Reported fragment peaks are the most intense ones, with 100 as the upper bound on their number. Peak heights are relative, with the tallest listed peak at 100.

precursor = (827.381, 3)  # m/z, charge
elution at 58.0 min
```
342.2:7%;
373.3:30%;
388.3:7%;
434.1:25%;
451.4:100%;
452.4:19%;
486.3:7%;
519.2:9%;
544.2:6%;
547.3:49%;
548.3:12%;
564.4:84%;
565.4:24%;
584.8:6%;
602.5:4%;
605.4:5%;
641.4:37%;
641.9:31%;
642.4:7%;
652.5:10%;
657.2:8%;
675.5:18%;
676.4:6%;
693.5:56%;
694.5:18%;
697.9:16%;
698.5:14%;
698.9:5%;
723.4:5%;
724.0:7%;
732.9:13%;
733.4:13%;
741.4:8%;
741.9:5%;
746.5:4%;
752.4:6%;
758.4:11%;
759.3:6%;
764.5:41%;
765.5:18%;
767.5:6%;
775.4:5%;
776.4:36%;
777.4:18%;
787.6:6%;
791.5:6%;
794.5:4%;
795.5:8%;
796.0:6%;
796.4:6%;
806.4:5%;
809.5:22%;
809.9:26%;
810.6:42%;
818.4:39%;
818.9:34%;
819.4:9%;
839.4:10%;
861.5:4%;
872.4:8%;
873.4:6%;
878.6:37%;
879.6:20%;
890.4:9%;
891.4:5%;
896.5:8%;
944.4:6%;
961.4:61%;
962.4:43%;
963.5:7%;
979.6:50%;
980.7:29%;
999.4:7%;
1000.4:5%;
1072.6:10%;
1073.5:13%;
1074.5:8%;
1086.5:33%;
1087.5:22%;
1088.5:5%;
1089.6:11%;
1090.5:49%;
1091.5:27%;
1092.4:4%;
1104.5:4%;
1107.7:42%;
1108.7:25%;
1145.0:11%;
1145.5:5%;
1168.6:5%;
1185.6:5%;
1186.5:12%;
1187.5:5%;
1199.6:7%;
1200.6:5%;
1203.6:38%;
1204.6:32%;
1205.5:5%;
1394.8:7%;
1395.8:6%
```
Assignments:
* 605.4 = y5
* 752.4 = y6 +M(+15.99)
* 839.4 = y7 +S
* 999.4 = y8 +C(+57.02)
* 1086.5 = y9 +S
* 1199.6 = y10 +I
* 652.5 = b3 +(+304.21)-M(+15.99)TV
* 767.5 = b4 +D
* 896.5 = b5 +E
* 1168.6 = b8 +SGQ
* 641.4 = b9++ +L
* 1394.8 = b10 +I
* 697.9 = b10++
* 741.4 = b11++ +S
* 1000.4 = y8 isotope
* 1087.5 = y9 isotope
* 1200.6 = y10 isotope
* 1395.8 = b10 isotope
Top candidate: (+304.21)-M(+15.99)TVDESGQLISC(+57.02)SM(+15.99)DDTVR (0.90)
Chemical formula: C92[13C]7H167N25[15N]2O40S3 | Monoisotopic mass: 2479.1201 Da | Intensity explained: 12% | Backbone bonds with an ion: 10 of 18 | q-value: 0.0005 | Protein: WD repeat-containing protein 1 (WDR1, O75083) | Position in protein: 371-389 | Species: Homo sapiens | Order not fixed by the main ion series: M1-V3, S6-Q8, D15-R19

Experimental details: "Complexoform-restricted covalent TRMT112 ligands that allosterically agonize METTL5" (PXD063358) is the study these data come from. In terms of species, the sample is from Homo sapiens. The proteins were cleaved with trypsin. MS2 fragmentation method: CID. Fragment m/z values are accurate only to about 0.5.